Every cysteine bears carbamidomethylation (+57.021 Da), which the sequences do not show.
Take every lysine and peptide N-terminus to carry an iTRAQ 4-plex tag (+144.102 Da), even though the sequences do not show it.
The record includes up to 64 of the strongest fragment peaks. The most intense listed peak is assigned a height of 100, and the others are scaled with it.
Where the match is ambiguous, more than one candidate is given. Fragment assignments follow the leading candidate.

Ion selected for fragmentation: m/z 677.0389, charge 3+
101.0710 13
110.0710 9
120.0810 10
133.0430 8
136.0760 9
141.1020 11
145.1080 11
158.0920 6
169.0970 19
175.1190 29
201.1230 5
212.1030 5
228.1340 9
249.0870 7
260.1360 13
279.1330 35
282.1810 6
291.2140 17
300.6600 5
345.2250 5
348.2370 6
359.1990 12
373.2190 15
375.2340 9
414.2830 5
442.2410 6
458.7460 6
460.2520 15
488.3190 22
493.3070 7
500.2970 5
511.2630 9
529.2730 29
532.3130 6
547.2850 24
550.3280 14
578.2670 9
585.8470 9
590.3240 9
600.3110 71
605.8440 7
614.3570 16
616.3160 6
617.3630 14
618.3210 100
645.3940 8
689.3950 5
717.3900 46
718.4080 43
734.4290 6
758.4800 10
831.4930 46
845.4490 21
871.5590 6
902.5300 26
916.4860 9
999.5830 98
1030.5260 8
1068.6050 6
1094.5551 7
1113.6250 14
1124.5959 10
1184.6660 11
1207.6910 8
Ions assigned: [(175.1190, "y1"), (375.2340, "y3"), (488.3190, "y4"), (617.3630, "y5"), (718.4080, "y6"), (831.4930, "y7"), (902.5300, "y8"), (999.5830, "y9"), (500.2970, "y9++"), (1113.6250, "y10"), (1184.6660, "y11"), (260.1360, "b1"), (373.2190, "b2"), (460.2520, "b3"), (547.2850, "b4"), (618.3210, "b5"), (717.3900, "b6"), (845.4490, "b7"), (916.4860, "b8"), (1030.5260, "b9"), (158.0920, "y1-NH3"), (442.2410, "b3-H2O"), (529.2730, "b4-H2O"), (600.3110, "b5-H2O"), (345.2250, "a2"), (590.3240, "a5"), (689.3950, "a6"), (141.1020, "int. PA-CO"), (169.0970, "int. PA"), (201.1230, "int. IS"), (212.1030, "int. NP"), (228.1340, "int. VQ"), (282.1810, "int. PAL"), (101.0710, "imm Q"), (145.1080, "tag ion")]
Suggested sequence: DISSAVQANPALTELSLR 0.99
PTMs: only the fixed ones | Formula: C84[13C]3H149N24[15N]O30 | Theoretical neutral mass: 2028.0973 Da | Error: -1.2 ppm | Matched intensity: 74% | Bonds covered: 16 of 17 | Observed mass: 2028.095 Da

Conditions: The sample analysed here came from Mus musculus. Experimental condition: material: sperm; itraq mix: Cmtm4 knockout and wild type. Proteins were cut into peptides with trypsin. These spectra were measured on Q Exactive.